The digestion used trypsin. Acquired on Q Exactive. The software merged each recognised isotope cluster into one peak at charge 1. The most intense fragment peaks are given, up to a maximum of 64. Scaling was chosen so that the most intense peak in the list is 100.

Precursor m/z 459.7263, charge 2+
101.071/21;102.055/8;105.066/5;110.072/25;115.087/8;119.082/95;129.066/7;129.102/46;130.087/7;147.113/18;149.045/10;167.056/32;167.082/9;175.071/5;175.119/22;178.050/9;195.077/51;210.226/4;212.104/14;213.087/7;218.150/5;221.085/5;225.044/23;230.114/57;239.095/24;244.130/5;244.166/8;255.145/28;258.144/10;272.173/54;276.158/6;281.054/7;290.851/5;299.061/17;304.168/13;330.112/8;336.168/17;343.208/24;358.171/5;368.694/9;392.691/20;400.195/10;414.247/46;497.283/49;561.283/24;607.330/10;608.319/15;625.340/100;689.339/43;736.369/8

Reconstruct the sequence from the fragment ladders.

The precursor's neutral mass is 917.438 Da, given m/z 459.7263 and charge 2+.

y series (read from the C-terminus; start 19.018, water plus a proton):
y1 175.119: +156.101 = R
y2 272.173: +97.054 = P
y3 343.208: +71.035 = A
y4 414.247: +71.039 = A
y5 561.283: +147.036 = M(+15.99)
y6 689.339: +128.056 = Q
Gap from the last y ion to MH+: 229.11 = a gap that fits Q + T (order open)

The b-ion series, read from the N-terminus, with a start of 1.007 (one proton):
b2 230.114: +229.107 = a gap that fits Q + T (order open)
b3 358.171: +128.057 = Q

From these steps alone: [229.107 Da]QM(+15.99)AAPR.

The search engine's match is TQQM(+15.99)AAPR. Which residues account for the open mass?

The gap of 229.107 is TQ, calculated 229.106.
Whole peptide: calculated 917.439 Da, measured 917.438.

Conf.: near certain, 99%
Annotated peaks: 101.071 = imm. Q, 175.119 = y1, 212.104 = b2-H2O, 213.087 = b2-NH3, 230.114 = b2, 255.145 = y2-NH3, 272.173 = y2, 343.208 = y3, 358.171 = b3, 414.247 = y4, 497.283 = y5-CH4SO, 561.283 = y5, 625.340 = y6-CH4SO, 689.339 = y6